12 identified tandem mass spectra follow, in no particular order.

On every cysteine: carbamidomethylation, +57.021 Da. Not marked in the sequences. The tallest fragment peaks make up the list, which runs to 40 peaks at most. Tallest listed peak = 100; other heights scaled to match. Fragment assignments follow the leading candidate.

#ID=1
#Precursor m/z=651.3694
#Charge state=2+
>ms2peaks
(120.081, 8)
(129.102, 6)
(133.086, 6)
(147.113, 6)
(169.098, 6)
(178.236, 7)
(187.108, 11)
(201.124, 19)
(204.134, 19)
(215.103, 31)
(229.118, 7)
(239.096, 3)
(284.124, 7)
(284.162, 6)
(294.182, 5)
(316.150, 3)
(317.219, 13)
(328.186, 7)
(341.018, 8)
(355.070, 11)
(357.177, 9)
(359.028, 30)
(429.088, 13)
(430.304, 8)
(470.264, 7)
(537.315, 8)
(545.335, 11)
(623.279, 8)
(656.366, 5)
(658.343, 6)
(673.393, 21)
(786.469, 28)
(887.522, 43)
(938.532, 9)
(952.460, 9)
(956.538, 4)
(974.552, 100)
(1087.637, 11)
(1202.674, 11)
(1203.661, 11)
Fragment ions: y1-18 129.102; y1 147.113; a2 187.108; internal IS 201.124; y2 204.134; b2 215.103; internal DI 229.118; internal DIS 316.150; y3 317.219; b3 328.186; internal LQD 357.177; y4 430.304; internal LQDL 470.264; y5 545.335; y6-17 656.366; y6 673.393; y7 786.469; y8 887.522; y9-18 956.538; y9 974.552; y10 1087.637; y11 1202.674
Hits:
1) VDISTLQDLLGK (prob. 99%)
PTMs: none
Calculated mass: 1300.7238 Da
Error: +0.3 ppm
Share of listed intensity explained: 70%
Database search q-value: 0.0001
Source protein: Uncharacterized protein LOC113508998 (LOC113508998, A0A7E5X5J7)
Organism: Trichoplusia ni

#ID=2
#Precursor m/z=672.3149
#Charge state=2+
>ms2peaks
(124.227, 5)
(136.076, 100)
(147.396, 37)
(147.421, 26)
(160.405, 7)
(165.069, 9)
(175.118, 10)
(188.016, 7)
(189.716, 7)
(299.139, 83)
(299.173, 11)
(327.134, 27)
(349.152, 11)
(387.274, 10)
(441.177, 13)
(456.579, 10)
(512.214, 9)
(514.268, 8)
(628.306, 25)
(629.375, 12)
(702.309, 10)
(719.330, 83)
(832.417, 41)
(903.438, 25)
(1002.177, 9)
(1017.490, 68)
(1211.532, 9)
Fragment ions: imm Y 136.076; a2 299.139; internal NAI 299.173; b2 327.134; internal YNA 349.152; b3 441.177; b4 512.214; y6-17 702.309; y6 719.330; y7 832.417; y9 1017.490
Hits:
1) YYNAISNQQDK (prob. 90%)
PTMs: none
Calculated mass: 1342.6153 Da
Error: -0.1 ppm
Share of listed intensity explained: 68%
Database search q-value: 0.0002

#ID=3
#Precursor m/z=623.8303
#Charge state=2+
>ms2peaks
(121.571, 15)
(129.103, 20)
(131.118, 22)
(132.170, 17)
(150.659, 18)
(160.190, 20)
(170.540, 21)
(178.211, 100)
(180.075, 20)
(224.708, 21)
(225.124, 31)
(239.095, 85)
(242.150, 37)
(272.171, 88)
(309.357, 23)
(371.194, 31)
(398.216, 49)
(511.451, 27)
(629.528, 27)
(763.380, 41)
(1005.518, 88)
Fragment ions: y1-18 129.103; b2-17 225.124; b2 242.150; b3 371.194; y3 398.216; y6 763.380; y8 1005.518
Hits:
1) LQELHLDHNK (prob. 90%)
PTMs: none
Calculated mass: 1245.6466 Da
Error: -0.4 ppm
Share of listed intensity explained: 37%
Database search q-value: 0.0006
Source protein: Leucine-rich repeat and immunoglobulin-like domain-containing nogo receptor-interacting protein 2 isoform X2 (LOC113493121, A0A7E5VEK9)
Organism: Trichoplusia ni

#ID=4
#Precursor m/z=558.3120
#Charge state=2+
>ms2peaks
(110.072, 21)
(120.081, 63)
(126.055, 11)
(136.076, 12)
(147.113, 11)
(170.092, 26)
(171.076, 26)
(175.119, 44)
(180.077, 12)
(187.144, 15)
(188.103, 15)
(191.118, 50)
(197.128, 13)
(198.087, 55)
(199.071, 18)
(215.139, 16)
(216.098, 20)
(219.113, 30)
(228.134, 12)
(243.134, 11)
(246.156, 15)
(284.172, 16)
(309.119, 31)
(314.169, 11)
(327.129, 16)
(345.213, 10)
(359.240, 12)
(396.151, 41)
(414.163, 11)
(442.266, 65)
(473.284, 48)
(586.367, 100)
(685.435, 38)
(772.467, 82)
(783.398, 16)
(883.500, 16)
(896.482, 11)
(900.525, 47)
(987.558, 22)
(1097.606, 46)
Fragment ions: y1 175.119; a2 188.103; b2-18 198.087; b2-17 199.071; b2 216.098; internal IN 228.134; y2 246.156; b3-17 327.129; y3 359.240; b4-17 414.163; y4 473.284; y5 586.367; y6 685.435; y7 772.467; y8-17 883.500; y8 900.525; y9 987.558
Hits:
1) QSQSVINLAR (prob. 99%)
PTMs: none
Calculated mass: 1114.6095 Da
Error: -0.0 ppm
Share of listed intensity explained: 50%
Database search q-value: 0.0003

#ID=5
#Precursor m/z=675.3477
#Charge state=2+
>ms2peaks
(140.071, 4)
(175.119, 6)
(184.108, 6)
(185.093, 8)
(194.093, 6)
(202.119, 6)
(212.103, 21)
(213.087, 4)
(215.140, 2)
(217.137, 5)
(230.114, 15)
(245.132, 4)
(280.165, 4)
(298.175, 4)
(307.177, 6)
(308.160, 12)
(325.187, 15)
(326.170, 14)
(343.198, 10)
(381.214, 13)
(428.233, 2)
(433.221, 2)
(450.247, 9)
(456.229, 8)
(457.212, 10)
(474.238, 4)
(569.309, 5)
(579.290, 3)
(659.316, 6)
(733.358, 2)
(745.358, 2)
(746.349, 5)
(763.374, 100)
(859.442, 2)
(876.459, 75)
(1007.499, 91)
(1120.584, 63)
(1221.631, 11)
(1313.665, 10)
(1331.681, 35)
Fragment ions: y1 175.119; internal SP 185.093; a2 202.119; b2-18 212.103; b2-17 213.087; internal TI 215.140; internal IM-28 217.137; b2 230.114; internal IM 245.132; internal LSP-18 280.165; internal LSP 298.175; b3-18 325.187; b3-17 326.170; b3 343.198; y3-17 433.221; y3 450.247; b4-18 456.229; b4-17 457.212; b4 474.238; b5-18 569.309; y4 579.290; y5-17 659.316; y6-18 745.358; y6-17 746.349; y6 763.374; y7 876.459; y8 1007.499; y9 1120.584; y10 1221.631
Hits:
1) QTIMLSPEFQR (prob. 99%)
PTMs: none
Calculated mass: 1348.6809 Da
Error: -0.1 ppm
Share of listed intensity explained: 84%
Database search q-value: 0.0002
Source protein: Cytoplasmic dynein 1 intermediate chain isoform X1 (LOC113501446, A0A7E5WDY2)
Organism: Trichoplusia ni

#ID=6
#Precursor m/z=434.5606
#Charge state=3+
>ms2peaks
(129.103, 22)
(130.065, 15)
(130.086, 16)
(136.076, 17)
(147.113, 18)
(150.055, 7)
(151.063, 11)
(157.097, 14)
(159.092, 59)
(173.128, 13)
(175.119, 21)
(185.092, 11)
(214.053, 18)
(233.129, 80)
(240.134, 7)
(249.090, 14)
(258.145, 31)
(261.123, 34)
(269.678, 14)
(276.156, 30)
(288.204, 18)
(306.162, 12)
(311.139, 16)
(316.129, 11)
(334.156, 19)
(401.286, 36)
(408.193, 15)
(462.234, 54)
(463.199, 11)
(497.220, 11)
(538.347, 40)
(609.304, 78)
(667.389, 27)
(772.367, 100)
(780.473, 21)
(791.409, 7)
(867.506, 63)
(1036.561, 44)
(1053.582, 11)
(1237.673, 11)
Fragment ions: imm W 159.092; y1 175.119; b2-64 185.092; b2 249.090; y4^2+ 269.678; y2 288.204; y3 401.286; y4 538.347; y5 667.389; y6 780.473; y7 867.506; y8-17 1036.561; y8 1053.582
Hits:
1) TM[Oxidation]WSLEHLLR (prob. 99%)
PTMs: oxidation on M2
Calculated mass: 1300.6598 Da
Error: +0.1 ppm
Share of listed intensity explained: 36%
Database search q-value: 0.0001
Source protein: UDP-glucuronosyltransferase (LOC113499669, A0A7E5W5U4)
Organism: Trichoplusia ni

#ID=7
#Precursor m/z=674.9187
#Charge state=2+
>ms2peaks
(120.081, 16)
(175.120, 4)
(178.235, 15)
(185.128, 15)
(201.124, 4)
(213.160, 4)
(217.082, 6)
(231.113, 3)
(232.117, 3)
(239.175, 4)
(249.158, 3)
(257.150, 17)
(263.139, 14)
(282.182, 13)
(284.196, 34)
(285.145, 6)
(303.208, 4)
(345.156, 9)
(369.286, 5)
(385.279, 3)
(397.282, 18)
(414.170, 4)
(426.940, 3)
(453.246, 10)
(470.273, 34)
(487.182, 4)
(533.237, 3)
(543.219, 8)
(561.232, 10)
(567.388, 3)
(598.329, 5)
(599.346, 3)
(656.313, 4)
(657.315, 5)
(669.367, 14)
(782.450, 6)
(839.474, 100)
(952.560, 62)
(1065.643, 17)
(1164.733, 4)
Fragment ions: y1 175.120; b2 185.128; internal VL 213.160; b3 284.196; a4 369.286; b4 397.282; y4-17 453.246; y4 470.273; b6 567.388; y5 598.329; y6 669.367; y7 782.450; y8 839.474; y9 952.560; y10 1065.643
Hits:
1) LAVLLGLAQPPTR (prob. 99%)
PTMs: none
Calculated mass: 1347.8238 Da
Error: -0.7 ppm
Share of listed intensity explained: 67%
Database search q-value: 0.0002

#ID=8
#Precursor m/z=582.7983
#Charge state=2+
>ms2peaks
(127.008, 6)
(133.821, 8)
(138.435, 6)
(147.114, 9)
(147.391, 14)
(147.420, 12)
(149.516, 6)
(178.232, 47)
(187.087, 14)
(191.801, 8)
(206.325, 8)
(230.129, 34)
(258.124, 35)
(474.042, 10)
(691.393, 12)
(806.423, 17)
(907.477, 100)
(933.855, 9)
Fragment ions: y1 147.114; a2 230.129; b2 258.124; y6 691.393; y7 806.423; y8 907.477
Hits:
1) AWTDSKLSEK (prob. 90%)
PTMs: none
Calculated mass: 1163.5823 Da
Error: -0.2 ppm
Share of listed intensity explained: 58%
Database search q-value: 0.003
Source protein: Large ribosomal subunit protein eL14 (LOC113496656, A0A7E5VUD1)
Organism: Trichoplusia ni

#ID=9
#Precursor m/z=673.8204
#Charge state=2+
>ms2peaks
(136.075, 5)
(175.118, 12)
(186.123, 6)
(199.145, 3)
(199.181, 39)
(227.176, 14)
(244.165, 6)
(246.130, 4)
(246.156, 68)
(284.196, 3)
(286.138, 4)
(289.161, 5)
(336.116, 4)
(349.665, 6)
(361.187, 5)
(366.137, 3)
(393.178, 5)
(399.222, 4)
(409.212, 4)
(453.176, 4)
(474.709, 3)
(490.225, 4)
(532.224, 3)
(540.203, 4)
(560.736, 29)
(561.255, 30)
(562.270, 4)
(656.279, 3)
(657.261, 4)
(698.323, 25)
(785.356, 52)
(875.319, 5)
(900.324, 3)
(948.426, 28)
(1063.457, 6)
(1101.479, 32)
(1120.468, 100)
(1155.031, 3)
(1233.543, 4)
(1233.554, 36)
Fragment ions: imm Y 136.075; y1 175.118; a2 199.181; b2 227.176; y2 246.156; b3 284.196; internal LGD 286.138; internal GDY 336.116; y6^2+ 349.665; y3 361.187; y7^2+ 393.178; b4 399.222; internal HAED 453.176; y8^2+ 474.709; y4 490.225; y9^2+ 532.224; y10^2+ 560.736; y5 561.255; y6 698.323; y7 785.356; y8 948.426; y9 1063.457; b10 1101.479; y10 1120.468; y11 1233.554
Hits:
1) LLGDYSHAEDAR (prob. 99%)
PTMs: none
Calculated mass: 1345.6262 Da
Error: +0.0 ppm
Share of listed intensity explained: 89%
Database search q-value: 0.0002

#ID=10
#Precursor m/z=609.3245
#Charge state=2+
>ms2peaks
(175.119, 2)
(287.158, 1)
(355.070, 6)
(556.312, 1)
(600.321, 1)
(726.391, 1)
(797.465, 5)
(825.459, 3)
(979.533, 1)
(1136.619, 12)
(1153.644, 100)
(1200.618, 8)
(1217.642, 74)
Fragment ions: y1 175.119; precursor-18^2+ 600.321; b6 726.391; a7 797.465; b7 825.459; b9-64 979.533; precursor 1217.642
Hits:
1) RVNENLVM[Oxidation]AR (prob. 90%)
PTMs: oxidation on M8
Calculated mass: 1216.6346 Da
Error: -0.2 ppm
Share of listed intensity explained: 41%
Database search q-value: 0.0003
Source protein: Dipeptidyl peptidase 3 (LOC113495042, A0A7E5VMK3)
Organism: Trichoplusia ni

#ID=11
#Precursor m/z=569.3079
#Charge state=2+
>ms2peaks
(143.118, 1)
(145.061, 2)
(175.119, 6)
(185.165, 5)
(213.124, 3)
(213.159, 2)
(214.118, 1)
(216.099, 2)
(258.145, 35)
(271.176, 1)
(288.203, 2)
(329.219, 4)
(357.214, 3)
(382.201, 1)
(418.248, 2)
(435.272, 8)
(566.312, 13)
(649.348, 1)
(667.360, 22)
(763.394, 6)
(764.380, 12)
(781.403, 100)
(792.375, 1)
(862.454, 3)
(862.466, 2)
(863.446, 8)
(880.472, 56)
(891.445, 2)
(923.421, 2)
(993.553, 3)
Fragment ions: b2 145.061; y1 175.119; internal LV-28 185.165; internal LV 213.159; internal VN 214.118; internal NT 216.099; b3 258.145; y2-17 271.176; y2 288.203; a4 329.219; b4 357.214; y6-18^2+ 382.201; y3-17 418.248; y3 435.272; y4 566.312; y5-18 649.348; y5 667.360; y6-18 763.394; y6-17 764.380; y6 781.403; y7-18 862.466; y7-17 863.446; y7 880.472; y8 993.553
Hits:
1) SGLVNTMFLR (prob. 99%)
PTMs: none
Calculated mass: 1136.6012 Da
Error: +0.0 ppm
Share of listed intensity explained: 96%
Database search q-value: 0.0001
Source protein: Transport and Golgi organization protein 1 isoform X1 (LOC113497733, A0A7E5VY16)
Organism: Trichoplusia ni

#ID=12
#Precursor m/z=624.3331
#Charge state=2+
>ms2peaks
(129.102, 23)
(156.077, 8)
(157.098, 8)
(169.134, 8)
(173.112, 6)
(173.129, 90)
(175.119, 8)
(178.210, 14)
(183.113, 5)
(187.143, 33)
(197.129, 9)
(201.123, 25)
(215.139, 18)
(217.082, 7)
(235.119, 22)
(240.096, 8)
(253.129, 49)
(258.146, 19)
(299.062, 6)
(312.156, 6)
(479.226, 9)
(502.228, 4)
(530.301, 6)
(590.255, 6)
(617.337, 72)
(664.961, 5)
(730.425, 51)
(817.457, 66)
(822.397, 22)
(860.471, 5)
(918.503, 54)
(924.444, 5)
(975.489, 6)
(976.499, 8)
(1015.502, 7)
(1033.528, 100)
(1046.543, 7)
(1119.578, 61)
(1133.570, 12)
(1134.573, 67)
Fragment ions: internal SL-28 173.129; y1 175.119; internal SL-18 183.113; a2 187.143; b2-18 197.129; internal SL 201.123; b2 215.139; internal TD 217.082; b3-18 312.156; y4 530.301; y5 617.337; y6 730.425; y7 817.457; y8 918.503; y9 1033.528; y10 1134.573
Hits:
1) LTDTSLSNQLR (prob. 99%)
PTMs: none
Calculated mass: 1246.6517 Da
Error: -0.1 ppm
Share of listed intensity explained: 65%
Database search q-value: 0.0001
Source protein: nicotinamidase (LOC113501675, A0A7E5WDC1)
Organism: Trichoplusia ni

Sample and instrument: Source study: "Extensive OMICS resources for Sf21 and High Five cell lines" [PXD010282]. The study's record names Spodoptera frugiperda and Trichoplusia ni. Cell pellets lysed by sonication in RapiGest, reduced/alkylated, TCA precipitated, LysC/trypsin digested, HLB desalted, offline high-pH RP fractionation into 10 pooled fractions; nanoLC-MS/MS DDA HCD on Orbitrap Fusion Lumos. The digest was prepared with trypsin. Peaks come from MaxQuant's processed lists, in which most multiply charged fragments are given as 1+.